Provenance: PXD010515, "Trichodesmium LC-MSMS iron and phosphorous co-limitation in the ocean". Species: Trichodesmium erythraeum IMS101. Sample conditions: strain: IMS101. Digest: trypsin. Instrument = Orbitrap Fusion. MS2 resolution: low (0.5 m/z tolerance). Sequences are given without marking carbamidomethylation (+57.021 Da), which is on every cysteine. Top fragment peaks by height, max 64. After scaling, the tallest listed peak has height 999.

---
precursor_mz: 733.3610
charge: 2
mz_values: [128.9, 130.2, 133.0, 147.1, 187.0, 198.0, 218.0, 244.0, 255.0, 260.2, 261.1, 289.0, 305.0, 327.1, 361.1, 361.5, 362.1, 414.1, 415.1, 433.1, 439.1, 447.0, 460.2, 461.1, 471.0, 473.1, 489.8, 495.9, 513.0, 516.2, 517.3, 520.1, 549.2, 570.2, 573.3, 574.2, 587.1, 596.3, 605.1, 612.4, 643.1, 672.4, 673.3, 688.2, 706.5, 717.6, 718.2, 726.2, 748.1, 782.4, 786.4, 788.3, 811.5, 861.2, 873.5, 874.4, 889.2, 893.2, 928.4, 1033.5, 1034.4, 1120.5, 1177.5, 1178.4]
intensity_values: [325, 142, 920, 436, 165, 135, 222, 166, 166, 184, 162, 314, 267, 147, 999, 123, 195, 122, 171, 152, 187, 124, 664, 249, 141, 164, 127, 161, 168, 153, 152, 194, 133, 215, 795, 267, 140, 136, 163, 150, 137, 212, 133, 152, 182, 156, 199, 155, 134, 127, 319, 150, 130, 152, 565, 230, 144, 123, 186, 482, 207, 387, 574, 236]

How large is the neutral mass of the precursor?
1464.707 Da, i.e. (m/z − 1.00728) × 2.

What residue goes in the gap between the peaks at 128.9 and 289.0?
The peaks are 160.1 apart, matching cysteine (C) with carbamidomethylation with residue mass 160.0.

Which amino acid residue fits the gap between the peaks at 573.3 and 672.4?
Delta = 99.1; match: valine (V) (residue mass 99.1).

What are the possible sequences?
GACGSCSNVLVTLK 0.99

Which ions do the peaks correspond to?
mz,ion
361.1,y3
573.3,y5
460.2,y4
1177.5,y11
873.5,y8
1033.5,y9
147.1,y1
1120.5,y10
128.9,b2
786.4,y7
289.0,b3
574.2,y5 13C
461.1,y4 13C
1178.4,y11 13C
874.4,y8 13C
672.4,y6
1034.4,y9 13C
260.2,y2
415.1,b5-H2O
433.1,b5
893.2,b9

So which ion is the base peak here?
m/z 361.1 represents y3, namely the last 3 residues (TLK), charge 1+.

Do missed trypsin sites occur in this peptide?
None.

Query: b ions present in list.
b2, b3, b5 and b9.